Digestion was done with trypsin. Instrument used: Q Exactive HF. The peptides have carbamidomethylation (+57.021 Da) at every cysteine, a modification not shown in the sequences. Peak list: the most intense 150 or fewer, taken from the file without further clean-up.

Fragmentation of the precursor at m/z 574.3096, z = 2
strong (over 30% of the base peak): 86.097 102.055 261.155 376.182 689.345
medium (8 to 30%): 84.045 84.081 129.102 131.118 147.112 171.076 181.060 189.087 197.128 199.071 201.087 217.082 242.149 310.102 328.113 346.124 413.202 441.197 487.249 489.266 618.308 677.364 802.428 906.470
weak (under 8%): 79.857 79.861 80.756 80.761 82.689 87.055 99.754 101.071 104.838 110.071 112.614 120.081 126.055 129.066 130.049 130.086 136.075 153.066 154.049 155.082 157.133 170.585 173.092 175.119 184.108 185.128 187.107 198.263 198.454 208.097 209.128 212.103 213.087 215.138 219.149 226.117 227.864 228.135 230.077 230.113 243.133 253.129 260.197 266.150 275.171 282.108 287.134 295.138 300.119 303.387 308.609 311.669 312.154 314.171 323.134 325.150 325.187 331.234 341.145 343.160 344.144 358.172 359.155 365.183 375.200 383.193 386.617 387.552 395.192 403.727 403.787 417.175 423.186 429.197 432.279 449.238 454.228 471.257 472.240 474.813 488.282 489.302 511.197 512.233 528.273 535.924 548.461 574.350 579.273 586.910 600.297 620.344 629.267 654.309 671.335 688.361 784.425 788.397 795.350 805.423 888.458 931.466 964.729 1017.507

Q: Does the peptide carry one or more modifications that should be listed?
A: The answer is no.

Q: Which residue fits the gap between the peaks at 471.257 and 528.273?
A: A gap of 57.016 fits glycine (G), residue mass 57.021.

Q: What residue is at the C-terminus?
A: It is lysine (K).

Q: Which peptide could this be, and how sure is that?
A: LQTQGMGTALK (confidence 99%)

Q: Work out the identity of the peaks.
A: 84.045 = Q-NH3 immonium, 84.081 = K-NH3 immonium, 86.097 = L/I immonium, 101.071 = Q immonium, 129.102 = y1-H2O, 130.086 = y1-NH3, 147.112 = y1, 212.103 = internal-GTA-H2O, 230.113 = internal-GTA, 242.149 = b2, 260.197 = y2, 287.134 = internal-TQG, 325.187 = b3-H2O, 331.234 = y3, 358.172 = internal-QTQ, 432.279 = y4, 454.228 = b4-NH3, 471.257 = b4, 489.302 = y5, 528.273 = b5, 620.344 = y6, 677.364 = y7, 788.397 = y8-NH3, 805.423 = y8, 888.458 = y9-H2O, 906.470 = y9, 1017.507 = y10-NH3

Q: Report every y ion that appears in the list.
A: y1, y2, y3, y4, y5, y6, y7, y8 and y9.